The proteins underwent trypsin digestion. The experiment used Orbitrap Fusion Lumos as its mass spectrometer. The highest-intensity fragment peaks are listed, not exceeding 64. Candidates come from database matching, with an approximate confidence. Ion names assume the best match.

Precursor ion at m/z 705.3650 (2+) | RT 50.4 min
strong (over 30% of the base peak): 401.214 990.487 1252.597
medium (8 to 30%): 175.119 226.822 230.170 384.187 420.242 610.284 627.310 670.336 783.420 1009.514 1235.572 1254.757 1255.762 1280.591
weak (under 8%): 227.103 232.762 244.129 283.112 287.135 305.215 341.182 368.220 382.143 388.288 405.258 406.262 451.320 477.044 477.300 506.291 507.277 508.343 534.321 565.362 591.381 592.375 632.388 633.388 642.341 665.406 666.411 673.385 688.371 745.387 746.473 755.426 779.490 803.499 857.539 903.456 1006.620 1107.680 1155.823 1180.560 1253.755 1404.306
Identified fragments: 175.12 y1; 401.21 y3; 627.31 y5; 903.46 y7; 990.49 y8; 420.24 b1; 507.28 b2; 670.34 b3; 783.42 b4; 1009.51 b6; 287.14 y2-NH3; 384.19 y3-NH3; 610.28 y5-NH3; 642.34 a3; 755.43 a4; 227.10 int(PE); 305.22 cleaved tag
Best hit: (tmtpro)-DSYIPEPER, 0.99
Mass error: -0.3 ppm
Bond coverage: 6 of 8
Measured neutral mass: 1408.715 Da